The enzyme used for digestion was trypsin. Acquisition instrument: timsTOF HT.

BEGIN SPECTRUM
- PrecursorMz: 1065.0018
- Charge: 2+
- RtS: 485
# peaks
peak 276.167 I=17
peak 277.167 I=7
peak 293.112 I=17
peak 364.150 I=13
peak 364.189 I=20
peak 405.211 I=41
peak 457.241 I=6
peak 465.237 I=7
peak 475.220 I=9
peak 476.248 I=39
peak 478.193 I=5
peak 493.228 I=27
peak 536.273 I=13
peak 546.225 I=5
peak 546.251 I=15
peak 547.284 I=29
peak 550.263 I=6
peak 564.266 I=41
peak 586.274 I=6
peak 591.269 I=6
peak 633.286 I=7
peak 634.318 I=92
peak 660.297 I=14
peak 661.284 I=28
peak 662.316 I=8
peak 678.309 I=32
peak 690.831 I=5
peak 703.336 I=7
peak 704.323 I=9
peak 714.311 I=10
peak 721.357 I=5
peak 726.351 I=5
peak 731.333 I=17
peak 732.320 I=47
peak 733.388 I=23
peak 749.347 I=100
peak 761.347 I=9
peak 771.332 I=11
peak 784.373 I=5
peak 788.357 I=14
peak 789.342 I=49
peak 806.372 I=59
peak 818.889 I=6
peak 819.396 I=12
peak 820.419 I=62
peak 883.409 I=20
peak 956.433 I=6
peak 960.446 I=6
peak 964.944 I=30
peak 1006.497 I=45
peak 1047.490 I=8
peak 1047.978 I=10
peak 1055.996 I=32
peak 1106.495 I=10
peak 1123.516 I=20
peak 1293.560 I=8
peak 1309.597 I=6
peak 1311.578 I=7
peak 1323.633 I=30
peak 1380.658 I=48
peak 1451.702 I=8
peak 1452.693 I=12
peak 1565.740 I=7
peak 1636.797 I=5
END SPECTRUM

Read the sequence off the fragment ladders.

Neutral precursor mass: 2127.989 Da, from m/z 1065.0018 at charge 2+.

y series read C-terminus first; origin at water plus a proton (19.018):
y2 276.167: +257.149 = a gap that fits E + K, or R + T (order open)
y3 405.211: +129.044 = E
y4 476.248: +71.037 = A
y5 547.284: +71.036 = A
y6 634.318: +87.034 = S
y7 733.388: +99.070 = V
y8 820.419: +87.031 = S
y9 1006.497: +186.078 = W
y? 1323.633: +317.136 = a gap that fits M + W (order open)
y? 1380.658: +57.025 = G
y? 1451.702: +71.044 = A
y? 1565.740: +114.038 = N
y? 1636.797: +71.057 = A
From the final y ion to the full peptide (MH+): 492.20 = a gap, left open

b ions in order from the N-terminus, measured from a proton (1.007):
b? 364.189: +363.182 = a gap, left open
b? 493.228: +129.039 = E
b? 564.266: +71.038 = A
b? 678.309: +114.043 = N
b? 749.347: +71.038 = A
b? 806.372: +57.025 = G
b? 960.446: +154.074 = a gap that fits G + P (order open)
b? 1123.516: +163.070 = Y
b? 1309.597: +186.081 = W

These singly charged ions give only part of the sequence: [gap 363.182]EANAG[gap 154.074]YWSVSAAE[gap 257.149].

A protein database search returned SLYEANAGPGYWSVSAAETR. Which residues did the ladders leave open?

363.182: SLY, 363.179 by calculation
154.074: PG, 154.074 by calculation
257.149: TR, 257.149 by calculation
The whole peptide comes to 2127.986 Da, against 2127.989 measured.

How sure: 99%
Fragment annotation: {"y2": 276.167, "internal YE": 293.112, "internal YEA": 364.150, "b3": 364.189, "y3": 405.211, "a4": 465.237, "b4-H2O": 475.220, "y4": 476.248, "internal YEAN": 478.193, "b4": 493.228, "a5": 536.273, "b5-H2O": 546.251, "y5": 547.284, "b5": 564.266, "y6": 634.318, "b6-H2O": 660.297, "b6-NH3": 661.284, "y12++": 662.316, "b6": 678.309, "y13++": 690.831, "a7": 721.357, "y14++": 726.351, "b7-H2O": 731.333, "b7-NH3": 732.320, "y7": 733.388, "b7": 749.347, "b8-H2O": 788.357, "b8-NH3": 789.342, "b8": 806.372, "y16++": 818.889, "y8": 820.419, "y17++": 883.409, "y18-NH3++": 956.433, "b10": 960.446, "y18++": 964.944, "y9": 1006.497, "parent-H2O++": 1055.996, "b11-NH3": 1106.495, "b11": 1123.516, "b12": 1309.597, "y12": 1323.633, "y13": 1380.658, "y14": 1451.702, "y14 M+1": 1452.693, "y15": 1565.740, "y16": 1636.797}